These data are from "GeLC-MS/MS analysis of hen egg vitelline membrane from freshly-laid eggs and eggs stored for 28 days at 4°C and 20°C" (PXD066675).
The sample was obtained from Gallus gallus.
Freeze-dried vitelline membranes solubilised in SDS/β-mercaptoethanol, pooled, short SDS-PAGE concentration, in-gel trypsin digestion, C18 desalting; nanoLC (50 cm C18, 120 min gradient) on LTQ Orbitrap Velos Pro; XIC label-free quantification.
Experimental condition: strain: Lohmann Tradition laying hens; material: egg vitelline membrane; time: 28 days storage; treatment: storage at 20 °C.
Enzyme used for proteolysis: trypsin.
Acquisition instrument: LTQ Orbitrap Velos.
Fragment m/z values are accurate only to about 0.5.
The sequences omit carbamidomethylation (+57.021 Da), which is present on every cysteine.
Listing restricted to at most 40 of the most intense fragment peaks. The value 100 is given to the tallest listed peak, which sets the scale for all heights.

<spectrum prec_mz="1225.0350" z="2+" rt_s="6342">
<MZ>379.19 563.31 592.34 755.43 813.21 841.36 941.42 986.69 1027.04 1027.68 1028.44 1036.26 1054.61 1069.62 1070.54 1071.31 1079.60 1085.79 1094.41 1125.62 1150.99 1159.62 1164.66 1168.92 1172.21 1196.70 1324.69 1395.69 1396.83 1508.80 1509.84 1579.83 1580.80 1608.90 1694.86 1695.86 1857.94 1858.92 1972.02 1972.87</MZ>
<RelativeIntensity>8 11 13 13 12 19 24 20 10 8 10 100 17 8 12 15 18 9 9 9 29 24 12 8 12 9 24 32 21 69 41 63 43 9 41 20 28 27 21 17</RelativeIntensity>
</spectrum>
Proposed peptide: VYDYYHPEEQALADYNVSCI
How sure: very strong, 99%
Mods: only the fixed ones
Mass error: -1.0 ppm
Matched intensity: 83%
Bonds covered: 13 of 19
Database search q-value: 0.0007
Observed mass: 2448.055 Da
Order not shown by the fragments: V1-Y2, D3-H6, P7-E9
Identified fragments: 379.19 -> y3 | 592.34 -> y5 | 755.43 -> y6 | 841.36 -> b6 | 941.42 -> y8 | 986.69 -> b16++ | 1027.68 -> y17-H2O++ or b17-NH3++ | 1036.26 -> b17++ | 1054.61 -> y9 | 1079.60 -> b18++ | 1094.41 -> y18++ | 1125.62 -> y10 | 1159.62 -> b19++ | 1196.70 -> b9 | 1324.69 -> b10 | 1395.69 -> b11 | 1396.83 -> b11 13C | 1508.80 -> b12 | 1509.84 -> b12 13C | 1579.83 -> b13 | 1580.80 -> b13 13C | 1608.90 -> y14 | 1694.86 -> b14 | 1695.86 -> b14 13C | 1857.94 -> b15 | 1858.92 -> b15 13C | 1972.02 -> b16 | 1972.87 -> b16 13C